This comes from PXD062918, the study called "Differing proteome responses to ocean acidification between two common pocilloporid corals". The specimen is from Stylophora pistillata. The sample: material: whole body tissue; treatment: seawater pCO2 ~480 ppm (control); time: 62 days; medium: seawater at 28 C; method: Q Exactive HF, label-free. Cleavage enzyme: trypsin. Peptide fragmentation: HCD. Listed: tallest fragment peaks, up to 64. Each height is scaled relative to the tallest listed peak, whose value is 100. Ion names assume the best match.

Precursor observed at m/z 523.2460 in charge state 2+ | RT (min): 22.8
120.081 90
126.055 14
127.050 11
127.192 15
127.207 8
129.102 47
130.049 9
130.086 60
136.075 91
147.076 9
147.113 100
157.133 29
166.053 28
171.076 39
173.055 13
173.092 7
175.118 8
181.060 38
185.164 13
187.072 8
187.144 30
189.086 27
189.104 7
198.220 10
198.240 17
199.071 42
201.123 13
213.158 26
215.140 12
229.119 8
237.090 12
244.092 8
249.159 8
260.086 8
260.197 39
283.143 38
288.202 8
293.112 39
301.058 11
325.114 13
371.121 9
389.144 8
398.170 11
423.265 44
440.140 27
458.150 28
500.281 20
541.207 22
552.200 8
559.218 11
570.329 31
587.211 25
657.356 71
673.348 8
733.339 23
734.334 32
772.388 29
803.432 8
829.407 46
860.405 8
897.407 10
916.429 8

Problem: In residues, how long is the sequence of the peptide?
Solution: Number of residues: 9.

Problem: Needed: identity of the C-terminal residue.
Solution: K = lysine.

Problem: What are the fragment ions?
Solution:
y1	147.113
y2	260.197
y3	423.265
y4	570.329
y5	657.356
y6	772.388
y7	829.407
y8	916.429
y1-18	129.102
y1-17	130.086
b2-18	199.071
b4-18	371.121
b5-18	458.150
a2	189.086
int(GD)	173.055
int(SGD)	260.086
int(SFY)	398.170
immonium F	120.081
immonium Y	136.075

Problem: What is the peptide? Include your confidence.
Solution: {"ESGDSFYIK": "99%"}

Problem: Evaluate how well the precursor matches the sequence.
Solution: By calculation the m/z is 523.2455, which means an error of +1.0 ppm.